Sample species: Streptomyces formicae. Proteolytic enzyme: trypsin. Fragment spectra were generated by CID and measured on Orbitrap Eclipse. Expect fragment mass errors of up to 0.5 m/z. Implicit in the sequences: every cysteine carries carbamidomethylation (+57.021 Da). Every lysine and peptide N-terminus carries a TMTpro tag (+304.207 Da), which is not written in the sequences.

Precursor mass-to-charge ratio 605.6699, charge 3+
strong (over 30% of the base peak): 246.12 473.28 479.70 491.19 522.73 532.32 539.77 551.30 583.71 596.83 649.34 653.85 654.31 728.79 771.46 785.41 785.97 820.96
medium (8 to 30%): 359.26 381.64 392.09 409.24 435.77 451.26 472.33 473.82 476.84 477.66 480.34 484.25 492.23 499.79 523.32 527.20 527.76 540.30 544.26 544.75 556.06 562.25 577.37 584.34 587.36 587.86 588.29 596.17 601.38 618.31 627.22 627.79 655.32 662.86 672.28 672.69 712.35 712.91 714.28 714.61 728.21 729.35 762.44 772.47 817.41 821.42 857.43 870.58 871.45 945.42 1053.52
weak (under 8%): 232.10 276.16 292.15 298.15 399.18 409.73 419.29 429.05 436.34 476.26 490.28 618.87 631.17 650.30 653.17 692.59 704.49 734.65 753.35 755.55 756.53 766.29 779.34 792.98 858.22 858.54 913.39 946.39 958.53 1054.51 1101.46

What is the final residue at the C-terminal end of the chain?
Arginine (R)

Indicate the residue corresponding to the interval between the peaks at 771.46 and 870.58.
The gap comes to 99.12. The residue that fits is valine (V), residue mass 99.07.

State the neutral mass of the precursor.
It is 1813.988 Da, since (m/z − 1.00728) × 3 gives that value.

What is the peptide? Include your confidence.
YDAYQVGLELLAR [secure]

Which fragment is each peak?
y2 (246.12), y3 (359.26), y8^2+ (435.77), y4 (472.33), y9^2+ (499.79), b6^2+ (522.73), b7^2+ (551.30), y5-NH3 (584.34), y5 (601.38), b3 (654.31), b3 iso1 (655.32), b9^2+ (672.28), b10^2+ (728.79), y7 (771.46), y7 iso1 (772.47), b11^2+ (785.41), b4 (817.41), b12^2+ (820.96), y8 (870.58), y8 iso1 (871.45), b5 (945.42), b5 iso1 (946.39), b7 (1101.46)

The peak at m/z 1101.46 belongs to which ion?
Peak at m/z 1101.46, assigned b7: the first 7 residues (YDAYQVG), charge 1+.

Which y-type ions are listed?
y2, y3, y4, y5, y7, y8 and y9.